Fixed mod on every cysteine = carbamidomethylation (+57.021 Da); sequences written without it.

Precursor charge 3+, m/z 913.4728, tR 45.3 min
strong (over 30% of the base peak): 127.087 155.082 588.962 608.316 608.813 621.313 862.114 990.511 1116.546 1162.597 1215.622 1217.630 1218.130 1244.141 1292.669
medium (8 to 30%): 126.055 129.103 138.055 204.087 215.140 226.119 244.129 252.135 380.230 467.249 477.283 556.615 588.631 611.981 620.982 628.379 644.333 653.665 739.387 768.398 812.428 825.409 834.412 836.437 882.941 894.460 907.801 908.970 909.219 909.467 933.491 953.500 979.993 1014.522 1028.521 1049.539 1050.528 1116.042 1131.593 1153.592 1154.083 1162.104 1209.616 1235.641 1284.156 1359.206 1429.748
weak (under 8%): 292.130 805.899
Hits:
1) GPPPQGGNKPQGPPPPGKPQGPPPQ[Deamidated]GGSK: 85%
Modifications: deamidation on Q25
Calculated mass: 2737.3936 Da
Mass error: +1.1 ppm
Cleavages seen: 11 of 28
Protein match: Basic salivary proline-rich protein 2 (PRB2, P02812)
Taxon: Homo sapiens
Peak annotations: 127.087 is a_2; 129.103 is y_1-H2O; 155.082 is b_2; 252.135 is b_3; 380.230 is int. PPGK; 477.283 is int. PPPGK; 768.398 is y_8; 812.428 is y_17^2; 825.409 is y_9; 836.437 is b_18-NH3^2; 862.114 is y_27^3; 894.460 is y_28^3; 907.801 is prec-NH3^3; 953.500 is y_20^2; 1050.528 is y_11; 1131.593 is b_24^2; 1215.622 is b_26-H2O^2; 1217.630 is y_13-H2O; 1235.641 is y_13; 1244.141 is y_26^2; 1284.156 is y_27-NH3^2; 1292.669 is y_27^2; 1429.748 is y_15

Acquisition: Taxon: Homo sapiens. Saliva lysed in guanidine/TCEP/chloroacetamide, heated, sonicated, digested with LysC and trypsin, C18 Sep-Pak desalted; 2 h nano-LC on 50 cm C18 column, Q Exactive HF, positive mode, top12 DDA HCD. Recorded for this sample: material: stimulated saliva; extract: LysC and trypsin digest; method: nano-LC C18 reversed phase, Q Exactive HF, top12 DDA HCD. Fragmentation = HCD.